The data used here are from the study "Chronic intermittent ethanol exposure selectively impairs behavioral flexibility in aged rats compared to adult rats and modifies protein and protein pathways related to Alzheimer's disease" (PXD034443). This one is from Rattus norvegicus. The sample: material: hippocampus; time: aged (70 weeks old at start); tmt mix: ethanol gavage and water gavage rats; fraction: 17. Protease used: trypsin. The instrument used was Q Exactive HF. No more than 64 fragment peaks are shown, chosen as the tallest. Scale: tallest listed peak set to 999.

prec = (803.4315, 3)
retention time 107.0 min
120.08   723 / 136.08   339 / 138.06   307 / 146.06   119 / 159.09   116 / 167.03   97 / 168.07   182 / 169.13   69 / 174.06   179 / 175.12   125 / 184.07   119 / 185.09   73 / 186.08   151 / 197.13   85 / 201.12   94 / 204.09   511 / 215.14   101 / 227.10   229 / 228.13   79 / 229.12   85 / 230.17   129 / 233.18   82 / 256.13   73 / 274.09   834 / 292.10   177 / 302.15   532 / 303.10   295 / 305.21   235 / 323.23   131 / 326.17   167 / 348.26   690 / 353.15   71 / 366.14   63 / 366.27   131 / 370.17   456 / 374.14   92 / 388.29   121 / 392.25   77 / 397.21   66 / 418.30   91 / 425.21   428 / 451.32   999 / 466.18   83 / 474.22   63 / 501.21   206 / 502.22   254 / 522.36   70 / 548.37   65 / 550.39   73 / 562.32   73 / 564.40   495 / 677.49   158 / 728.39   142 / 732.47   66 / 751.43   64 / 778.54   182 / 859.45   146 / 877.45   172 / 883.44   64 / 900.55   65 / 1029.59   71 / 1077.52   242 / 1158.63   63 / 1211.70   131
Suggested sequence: [Acetyl]-MEAPEVLESEVSSSITLLK[TMTpro]
Chance of being right: 0.90
Calculated monoisotopic mass: 2407.2728 Da; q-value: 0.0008; Protein: Similar to CG11030-PA (Predicted) (Ngdn, A6KGY5); Position in protein: 1-19; Species: Rattus norvegicus; Neutral mass: 2407.273 Da; Order not shown by the fragments: P4-I15
Assignments: 146.06 is a1, 174.06 is b1, 303.10 is b2, 305.21 is cleaved tag, 374.14 is b3, 451.32 is y1, 564.40 is y2, 677.49 is y3, 778.54 is y4